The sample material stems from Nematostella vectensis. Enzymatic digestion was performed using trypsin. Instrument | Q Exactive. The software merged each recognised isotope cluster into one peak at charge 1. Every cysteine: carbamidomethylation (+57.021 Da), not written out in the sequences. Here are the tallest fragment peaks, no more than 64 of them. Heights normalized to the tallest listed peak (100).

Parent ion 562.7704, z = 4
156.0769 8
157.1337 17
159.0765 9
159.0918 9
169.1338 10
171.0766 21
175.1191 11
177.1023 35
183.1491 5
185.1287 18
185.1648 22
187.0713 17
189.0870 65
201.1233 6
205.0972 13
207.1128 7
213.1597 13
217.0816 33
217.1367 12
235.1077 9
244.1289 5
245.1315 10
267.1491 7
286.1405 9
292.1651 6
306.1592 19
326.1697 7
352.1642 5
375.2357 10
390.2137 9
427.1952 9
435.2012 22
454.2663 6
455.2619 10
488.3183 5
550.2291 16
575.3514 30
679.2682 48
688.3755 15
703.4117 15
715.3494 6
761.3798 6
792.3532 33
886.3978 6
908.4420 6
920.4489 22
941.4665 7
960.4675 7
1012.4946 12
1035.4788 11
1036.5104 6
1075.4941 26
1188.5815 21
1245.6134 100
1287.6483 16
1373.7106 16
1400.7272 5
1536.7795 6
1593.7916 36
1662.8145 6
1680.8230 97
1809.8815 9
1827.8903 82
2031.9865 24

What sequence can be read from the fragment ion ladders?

Charge 4+ and m/z 562.7704 put the neutral mass of the precursor at 2247.052 Da.

y-ion ladder, read starting at the C-terminus, from H2O plus a proton (19.018):
y1 175.1191: +156.1013 = R
y2 306.1592: +131.0401 = M
y3 435.2012: +129.0420 = E
y4 550.2291: +115.0279 = D
y5 679.2682: +129.0391 = E
y6 792.3532: +113.0850 = L/I
y7 920.4489: +128.0957 = K
y8 1035.4788: +115.0299 = D
y10 1245.6134: +210.1346 = possibly L/I + P (order not shown)
y11 1373.7106: +128.0972 = K
y12 1536.7795: +163.0689 = Y
y13 1593.7916: +57.0121 = G
y14 1680.8230: +87.0314 = S
y15 1827.8903: +147.0673 = F
y17 2031.9865: +204.0962 = possibly F + G (order not shown)
MH+ exceeds the last y ion by 216.07, corresponding to possibly D + T, or E + S (order not shown)

Putting the steps together: [216.07 Da][204.0962 Da]FSGYK[210.1346 Da]DKLEDEMR. This is not a full sequence. Any L could be I.

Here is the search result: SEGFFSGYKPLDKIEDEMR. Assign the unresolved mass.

SE accounts for the 216.07 gap (calc. 216.075).
GF accounts for the 204.0962 gap (calc. 204.090).
PL accounts for the 210.1346 gap (calc. 210.137).
The whole peptide comes to 2247.052 Da, against 2247.052 measured.

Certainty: confident, 99%
Peaks accounted for:
159.08  EG-CO internal
175.12  y1
177.10  GF-CO internal
187.07  EG internal
189.09  a2
205.10  GF internal
207.11  FS-CO internal
217.08  b2
235.11  FS internal
244.13  DK internal
292.17  YK internal
306.16  y2
326.17  PLD internal
352.16  GFF internal
435.20  y3
454.27  KPLD internal
550.23  y4
679.27  y5
792.35  y6
920.45  y7
1035.48  y8
1245.61  y10
1373.71  y11
1536.78  y12
1593.79  y13
1662.81  y14-H2O
1680.82  y14
1809.88  y15-H2O
1827.89  y15
2031.99  y17